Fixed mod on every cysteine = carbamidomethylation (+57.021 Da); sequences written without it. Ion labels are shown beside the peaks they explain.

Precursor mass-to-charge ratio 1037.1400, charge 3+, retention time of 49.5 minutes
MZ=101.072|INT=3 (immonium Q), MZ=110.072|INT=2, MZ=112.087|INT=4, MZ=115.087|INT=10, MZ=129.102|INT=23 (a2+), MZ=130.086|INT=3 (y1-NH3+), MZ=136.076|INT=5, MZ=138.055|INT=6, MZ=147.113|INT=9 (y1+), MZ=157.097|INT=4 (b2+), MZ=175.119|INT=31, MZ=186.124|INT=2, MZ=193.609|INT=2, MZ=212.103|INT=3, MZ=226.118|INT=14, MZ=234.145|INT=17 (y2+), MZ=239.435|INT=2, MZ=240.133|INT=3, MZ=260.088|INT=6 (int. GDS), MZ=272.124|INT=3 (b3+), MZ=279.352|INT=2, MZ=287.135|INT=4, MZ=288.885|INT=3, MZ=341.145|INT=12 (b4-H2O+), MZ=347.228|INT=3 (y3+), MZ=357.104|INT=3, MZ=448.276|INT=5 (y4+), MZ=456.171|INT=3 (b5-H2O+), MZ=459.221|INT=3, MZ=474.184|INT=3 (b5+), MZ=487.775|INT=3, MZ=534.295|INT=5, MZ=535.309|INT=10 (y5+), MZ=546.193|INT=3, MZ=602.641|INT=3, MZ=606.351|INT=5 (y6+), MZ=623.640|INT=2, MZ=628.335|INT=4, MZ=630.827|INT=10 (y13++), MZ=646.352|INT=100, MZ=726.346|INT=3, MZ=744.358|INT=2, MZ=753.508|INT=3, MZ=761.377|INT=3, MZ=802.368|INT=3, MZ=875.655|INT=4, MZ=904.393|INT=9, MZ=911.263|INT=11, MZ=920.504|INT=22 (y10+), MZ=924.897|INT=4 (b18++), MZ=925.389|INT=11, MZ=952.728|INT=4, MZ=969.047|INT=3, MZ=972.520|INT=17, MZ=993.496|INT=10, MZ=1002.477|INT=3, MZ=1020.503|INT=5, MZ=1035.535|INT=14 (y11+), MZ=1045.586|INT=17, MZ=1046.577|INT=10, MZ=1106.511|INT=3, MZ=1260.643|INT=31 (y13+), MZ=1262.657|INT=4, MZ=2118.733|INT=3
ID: VGDSDGSSNLDGKKEDEDPQDGGSLASTLSK via the M+1 peak
Estimated confidence: leaning
Also possible: VGDSDGSSN(deam)LDGKKEDEDPQDGGSLASTLSK (doubtful)
The 1 Da shift has two readings: isotope or deamidation.
Protein match: G patch domain-containing protein 8 (GPATCH8, Q9UKJ3); Species: Homo sapiens

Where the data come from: Sample organism: Homo sapiens. Primary PBMCs stimulated and dexamethasone-treated; nuclear proteins extracted and fractionated into four fractions; shotgun LC-MS/MS on a Q Exactive. Conditions of this sample: material: peripheral blood mononuclear cells; treatment: inflammatory stimulation plus dexamethasone; extract: nuclear proteins; method: Q Exactive LC-MS/MS. Peptides were produced with trypsin as the protease. Precursors were fragmented using HCD.